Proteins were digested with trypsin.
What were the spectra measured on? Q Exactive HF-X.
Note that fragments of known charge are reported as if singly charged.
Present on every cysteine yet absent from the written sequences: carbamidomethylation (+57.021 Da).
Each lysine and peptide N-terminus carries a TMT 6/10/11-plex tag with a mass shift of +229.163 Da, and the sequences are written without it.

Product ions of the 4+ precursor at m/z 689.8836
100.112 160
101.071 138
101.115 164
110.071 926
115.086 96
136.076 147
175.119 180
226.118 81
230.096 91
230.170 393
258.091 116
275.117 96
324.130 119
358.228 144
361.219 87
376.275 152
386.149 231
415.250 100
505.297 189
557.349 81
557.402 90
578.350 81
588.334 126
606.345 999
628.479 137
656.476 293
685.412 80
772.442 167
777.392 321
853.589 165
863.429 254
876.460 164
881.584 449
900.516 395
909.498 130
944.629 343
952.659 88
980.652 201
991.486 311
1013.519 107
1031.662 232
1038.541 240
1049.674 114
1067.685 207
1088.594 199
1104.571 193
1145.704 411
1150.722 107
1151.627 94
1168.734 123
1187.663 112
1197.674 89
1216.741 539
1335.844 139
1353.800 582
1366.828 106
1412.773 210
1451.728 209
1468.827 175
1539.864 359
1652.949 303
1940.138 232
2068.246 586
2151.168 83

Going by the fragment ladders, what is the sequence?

The precursor m/z of 689.8836 at charge 4+ translates to a neutral mass of 2755.505 Da.

y ions read from the C-terminal end; the starting point is water plus a proton (19.018):
y1 376.275: +357.257 = K(+229.16)
y 944.629: +568.354 = a gap (residues unknown)
y 1031.662: +87.033 = S
y 1145.704: +114.042 = N
y 1216.741: +71.037 = A
y 1353.800: +137.059 = H
y 1468.827: +115.027 = D
y 1539.864: +71.037 = A
y 1652.949: +113.085 = L/I
y 2151.168: +498.219 = a gap (residues unknown)
MH+ exceeds the last y ion by 605.34, corresponding to a gap (residues unknown)

With a proton (1.007) as the starting point, the b ladder from the N-terminus reads:
b1 358.228: +357.221 = Q with the terminal +229.16
b2 505.297: +147.069 = F
b3 606.345: +101.048 = T
b5 863.429: +257.084 = a mass that would fit C(+57.02) + P, or E + Q
b6 991.486: +128.057 = Q
b7 1104.571: +113.085 = L/I

These singly charged ions give only part of the sequence: QFT{257.084}QLLADHANS{568.354}K. Read L as L or I.

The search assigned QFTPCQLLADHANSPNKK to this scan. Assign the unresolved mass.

PC(cam) weighs 257.083, for the gap of 257.084.
PNK(tmt) weighs 568.354, for the gap of 568.354.
The peptide's calculated mass is 2755.505 Da.

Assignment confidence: 0.99
Peak identities: 101.071 = Imm-Q; 110.071 = Imm-H; 230.096 = internal PC-CO; 230.170 = tag ion; 258.091 = internal PC; 324.130 = internal ADH; 358.228 = b1; 376.275 = y1; 386.149 = internal PCQ; 505.297 = b2; 578.350 = a3; 588.334 = b3-H2O; 606.345 = b3; 863.429 = b5; 944.629 = y4; 991.486 = b6; 1031.662 = y5; 1104.571 = b7; 1145.704 = y6; 1216.741 = y7; 1353.800 = y8; 1468.827 = y9; 1539.864 = y10; 1652.949 = y11; 2151.168 = y15